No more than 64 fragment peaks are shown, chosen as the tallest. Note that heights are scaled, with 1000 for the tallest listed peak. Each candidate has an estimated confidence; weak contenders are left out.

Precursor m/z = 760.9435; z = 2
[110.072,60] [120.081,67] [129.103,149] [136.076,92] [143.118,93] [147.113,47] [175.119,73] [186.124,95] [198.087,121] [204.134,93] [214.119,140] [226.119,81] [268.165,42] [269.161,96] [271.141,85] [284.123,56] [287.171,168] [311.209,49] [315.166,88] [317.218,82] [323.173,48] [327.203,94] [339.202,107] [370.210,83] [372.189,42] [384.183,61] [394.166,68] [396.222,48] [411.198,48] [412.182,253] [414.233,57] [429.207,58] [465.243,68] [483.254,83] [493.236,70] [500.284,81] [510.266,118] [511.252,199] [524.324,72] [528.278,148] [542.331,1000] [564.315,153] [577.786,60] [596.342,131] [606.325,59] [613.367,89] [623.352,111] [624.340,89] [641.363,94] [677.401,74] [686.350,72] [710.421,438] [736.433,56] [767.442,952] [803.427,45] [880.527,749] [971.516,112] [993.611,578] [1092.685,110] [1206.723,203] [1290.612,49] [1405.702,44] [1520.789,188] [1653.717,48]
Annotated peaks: 147.113: y1+, 204.134: y2+, 317.218: y3+, 542.331: y6+, 613.367: y7+, 710.421: y8+, 767.442: y9+, 880.527: y10+, 993.611: y11+, 1092.685: y12+, 1206.723: y13+, 315.166: b4+, 429.207: b5+, 528.278: b6+, 641.363: b7+, 129.103: y1-H2O+, 186.124: y2-H2O+, 596.342: y7-NH3+, 198.087: b3-H2O+, 411.198: b5-H2O+, 412.182: b5-NH3+, 510.266: b6-H2O+, 511.252: b6-NH3+, 623.352: b7-H2O+, 624.340: b7-NH3+, 736.433: b8-H2O+, 287.171: a4+, 500.284: a6+, 214.119: VN internal, 226.119: GPA internal, 268.165: LGP internal, 271.141: GVN internal, 323.173: GPAP internal, 327.203: NVI internal, 339.202: LGPA internal, 370.210: GVNV internal, 372.189: TGVN internal, 396.222: PGALG internal
ID: GTGVNVILGPAPGALGK, 99%
PTMs: none
Formula: C68H117N19O20
Precursor mass error: +0.1 ppm
Cleavages seen: 11 of 16
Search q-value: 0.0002
Source protein: Beta-glucosidase cel3A (BJF96_g5595, A0A2J8C293)
Position in protein: 123-139
Taxon: Verticillium dahliae
Neutral mass: 1519.872 Da
Order not shown by the fragments: G1-V4, P12-A14

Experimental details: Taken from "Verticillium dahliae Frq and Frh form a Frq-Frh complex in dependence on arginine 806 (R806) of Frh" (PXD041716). In terms of species, the sample is from Verticillium dahliae JR2. Experimental condition: strain: JR2; material: mycelium; medium: simulated xylem medium; time: 2 days; extract: GFP pull-down eluate. Proteins were proteolysed with trypsin. Acquisition instrument: Q Exactive HF. These are deconvoluted peaks, so an ion of higher charge, the precursor included, can appear at its 1+ m/z.